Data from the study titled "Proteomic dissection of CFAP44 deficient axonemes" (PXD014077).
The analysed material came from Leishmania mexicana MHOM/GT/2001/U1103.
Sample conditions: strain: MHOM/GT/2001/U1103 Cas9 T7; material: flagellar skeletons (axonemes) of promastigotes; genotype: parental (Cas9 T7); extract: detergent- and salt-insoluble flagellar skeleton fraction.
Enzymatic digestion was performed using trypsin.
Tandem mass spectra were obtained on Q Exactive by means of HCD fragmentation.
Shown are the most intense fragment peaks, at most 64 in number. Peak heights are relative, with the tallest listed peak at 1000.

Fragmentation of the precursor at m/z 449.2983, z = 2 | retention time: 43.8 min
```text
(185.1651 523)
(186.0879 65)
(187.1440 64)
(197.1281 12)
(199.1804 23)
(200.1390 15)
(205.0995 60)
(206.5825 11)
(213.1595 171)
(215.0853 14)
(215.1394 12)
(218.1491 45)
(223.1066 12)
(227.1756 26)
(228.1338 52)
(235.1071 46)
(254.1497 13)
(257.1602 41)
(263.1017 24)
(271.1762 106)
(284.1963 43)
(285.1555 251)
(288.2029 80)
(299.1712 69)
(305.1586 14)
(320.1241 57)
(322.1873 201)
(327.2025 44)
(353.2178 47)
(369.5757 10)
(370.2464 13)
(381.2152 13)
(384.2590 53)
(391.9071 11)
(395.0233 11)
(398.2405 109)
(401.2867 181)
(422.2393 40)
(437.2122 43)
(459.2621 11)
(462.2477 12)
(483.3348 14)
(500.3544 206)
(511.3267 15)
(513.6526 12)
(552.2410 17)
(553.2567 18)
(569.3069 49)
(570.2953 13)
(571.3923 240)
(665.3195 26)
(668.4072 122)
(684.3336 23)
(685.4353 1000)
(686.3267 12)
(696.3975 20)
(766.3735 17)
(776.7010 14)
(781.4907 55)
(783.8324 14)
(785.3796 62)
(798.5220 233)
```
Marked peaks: 288.2029 y2, 401.2867 y3, 500.3544 y4, 571.3923 y5, 685.4353 y6, 798.5220 y7, 213.1595 b2, 327.2025 b3, 398.2405 b4, 271.1762 y2-NH3, 384.2590 y3-NH3, 668.4072 y6-NH3, 781.4907 y7-NH3, 381.2152 b4-NH3, 185.1651 a2, 370.2464 a4, 186.0879 internal NA, 199.1804 internal II-CO, 200.1390 internal LN-CO, 227.1756 internal II, 228.1338 internal LN, 284.1963 internal AVI, 285.1555 internal NAV, 299.1712 internal LNA
Rank 1: VLNAVIIR (confidence 99%)
Modifications: none
Formula: C41H76N12O10
Theoretical neutral mass: 896.5807 Da
Explained intensity: 76%
Backbone bonds with an ion: 6 of 7
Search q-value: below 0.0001
Species: Leishmania mexicana
Precursor neutral mass: 896.582 Da